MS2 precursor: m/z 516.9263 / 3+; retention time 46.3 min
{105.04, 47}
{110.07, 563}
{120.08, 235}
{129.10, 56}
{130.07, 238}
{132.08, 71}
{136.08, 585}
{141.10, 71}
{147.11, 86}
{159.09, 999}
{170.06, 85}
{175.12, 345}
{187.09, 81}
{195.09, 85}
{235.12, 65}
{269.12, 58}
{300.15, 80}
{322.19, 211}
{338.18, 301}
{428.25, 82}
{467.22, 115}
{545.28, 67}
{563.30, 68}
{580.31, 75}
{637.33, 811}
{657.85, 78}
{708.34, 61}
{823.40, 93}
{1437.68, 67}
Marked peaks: 175.12 = y1, 338.18 = y2, 467.22 = y3, 580.31 = y4, 637.33 = y5, 823.40 = y6, 322.19 = b3, 563.30 = b6, 545.28 = b6-H2O, 708.34 = b7-H2O, 195.09 = int. HG, 300.15 = int. GLE, 110.07 = imm H, 136.08 = imm Y, 159.09 = imm W
Peptide call: ALHGPSYWGLEYR [0.99]
Peptide ends: one end was not made by the enzyme

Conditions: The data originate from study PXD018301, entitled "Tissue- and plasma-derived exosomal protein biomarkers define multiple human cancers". The study's record names Homo sapiens and Mus musculus. Sample details: strain: AsPC-1 (pancreatic cancer cell line); material: exosomes from cell culture supernatant; extract: sequential ultracentrifugation, tryptic digest. Peptides were produced with trypsin as the protease. Fragment ions were generated by HCD.